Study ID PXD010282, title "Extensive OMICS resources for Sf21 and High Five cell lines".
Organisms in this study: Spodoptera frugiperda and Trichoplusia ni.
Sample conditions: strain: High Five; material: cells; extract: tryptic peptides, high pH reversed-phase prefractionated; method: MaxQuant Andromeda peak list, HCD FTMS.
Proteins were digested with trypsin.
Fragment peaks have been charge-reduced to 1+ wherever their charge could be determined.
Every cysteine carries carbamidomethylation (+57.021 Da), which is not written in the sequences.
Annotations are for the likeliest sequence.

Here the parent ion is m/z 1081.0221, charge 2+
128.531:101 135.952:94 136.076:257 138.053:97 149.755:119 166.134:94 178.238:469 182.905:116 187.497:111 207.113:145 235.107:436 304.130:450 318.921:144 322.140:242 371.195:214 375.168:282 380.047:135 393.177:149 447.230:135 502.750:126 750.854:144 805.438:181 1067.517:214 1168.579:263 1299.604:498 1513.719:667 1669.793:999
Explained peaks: [(805.438, "y7+"), (1067.517, "y9+ +FD"), (1168.579, "y10+ +T"), (1299.604, "y11+ +M"), (1513.719, "y13+ +DV"), (1669.793, "y15+ +GV"), (235.107, "b2+ +YA"), (322.140, "b3+ +S"), (393.177, "b4+ +A"), (304.130, "b3-H2O+"), (375.168, "b4-H2O+"), (207.113, "a2+"), (371.195, "int. VGVD"), (136.076, "imm(Y)")]
Peptide matches:
1. YASAVGVDVMTFDSETELVK	fairly confident, 90%
PTMs: none | Molecular formula: C95H149N21O34S | Calculated mass: 2160.0297 Da | Precursor mass error: -0.0 ppm | Backbone bonds with an ion: 9 of 19 | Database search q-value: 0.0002 | Measured neutral mass: 2160.030 Da | Residues whose order the peaks leave open: Y1-A2, G6-V7, D8-V9, F12-D13, S14-K20